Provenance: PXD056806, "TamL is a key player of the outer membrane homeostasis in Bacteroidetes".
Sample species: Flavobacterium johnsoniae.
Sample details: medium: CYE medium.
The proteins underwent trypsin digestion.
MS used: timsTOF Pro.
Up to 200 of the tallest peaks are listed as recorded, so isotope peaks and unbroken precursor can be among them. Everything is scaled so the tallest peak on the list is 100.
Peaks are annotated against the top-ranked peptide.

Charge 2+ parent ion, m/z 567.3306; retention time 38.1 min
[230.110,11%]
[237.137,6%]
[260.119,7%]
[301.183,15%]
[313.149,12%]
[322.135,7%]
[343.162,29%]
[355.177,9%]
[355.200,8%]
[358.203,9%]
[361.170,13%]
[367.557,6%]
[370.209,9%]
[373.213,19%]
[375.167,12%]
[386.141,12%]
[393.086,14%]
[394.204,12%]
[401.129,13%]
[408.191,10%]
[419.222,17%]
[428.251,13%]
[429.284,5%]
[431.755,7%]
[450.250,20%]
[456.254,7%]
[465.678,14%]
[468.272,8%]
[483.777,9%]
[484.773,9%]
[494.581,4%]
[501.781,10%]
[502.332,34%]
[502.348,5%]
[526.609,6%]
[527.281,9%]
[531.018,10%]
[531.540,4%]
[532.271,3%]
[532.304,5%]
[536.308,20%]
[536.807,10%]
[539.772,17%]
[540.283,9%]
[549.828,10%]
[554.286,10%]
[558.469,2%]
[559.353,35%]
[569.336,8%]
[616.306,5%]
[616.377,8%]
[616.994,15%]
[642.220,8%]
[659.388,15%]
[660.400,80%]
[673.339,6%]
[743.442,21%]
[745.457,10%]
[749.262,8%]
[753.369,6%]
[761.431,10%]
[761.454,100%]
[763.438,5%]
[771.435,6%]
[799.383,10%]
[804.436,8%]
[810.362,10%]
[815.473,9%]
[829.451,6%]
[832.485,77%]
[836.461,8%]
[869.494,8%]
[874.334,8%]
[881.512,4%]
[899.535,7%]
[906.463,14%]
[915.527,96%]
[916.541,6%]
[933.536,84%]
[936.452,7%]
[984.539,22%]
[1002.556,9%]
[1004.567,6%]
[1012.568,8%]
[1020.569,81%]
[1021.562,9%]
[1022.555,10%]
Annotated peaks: 761.454 -> y7; 915.527 -> y9-H2O; 933.536 -> y9; 1020.569 -> y10; 660.400 -> y6; 832.485 -> y8; 559.353 -> y5; 502.332 -> y4; 743.442 -> y7-H2O; 373.213 -> b4; 361.170 -> int STAT; 501.781 -> y10-H2O^2+; 815.473 -> y8-NH3; 1002.556 -> y10-H2O; 355.200 -> b4-H2O; 456.254 -> b5-H2O
Leading candidate: ISTATTGTILR (0.99)
PTMs: none
Precursor mass error: +1.3 ppm
Order taken from the database: T8-R11